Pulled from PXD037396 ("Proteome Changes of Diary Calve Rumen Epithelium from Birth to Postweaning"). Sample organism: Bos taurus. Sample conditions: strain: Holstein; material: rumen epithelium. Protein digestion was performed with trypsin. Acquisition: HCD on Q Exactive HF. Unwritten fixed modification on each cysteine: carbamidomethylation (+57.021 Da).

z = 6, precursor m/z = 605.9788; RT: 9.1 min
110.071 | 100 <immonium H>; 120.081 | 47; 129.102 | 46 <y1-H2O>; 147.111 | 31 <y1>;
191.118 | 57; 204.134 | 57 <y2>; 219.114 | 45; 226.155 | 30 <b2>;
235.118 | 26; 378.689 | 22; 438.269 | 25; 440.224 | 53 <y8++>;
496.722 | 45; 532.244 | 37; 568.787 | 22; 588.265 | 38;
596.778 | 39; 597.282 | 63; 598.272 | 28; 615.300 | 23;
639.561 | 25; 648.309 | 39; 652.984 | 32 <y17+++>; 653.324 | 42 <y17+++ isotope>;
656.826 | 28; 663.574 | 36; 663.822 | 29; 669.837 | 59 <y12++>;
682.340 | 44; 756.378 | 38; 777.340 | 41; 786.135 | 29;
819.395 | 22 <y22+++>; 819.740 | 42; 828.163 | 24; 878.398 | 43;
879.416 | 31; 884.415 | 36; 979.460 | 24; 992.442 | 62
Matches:
  KPPPAPQQHPPPPAPHPQQQHPPQHPQNQAHGK (confidence 0.60)
  something else (confidence 0.40)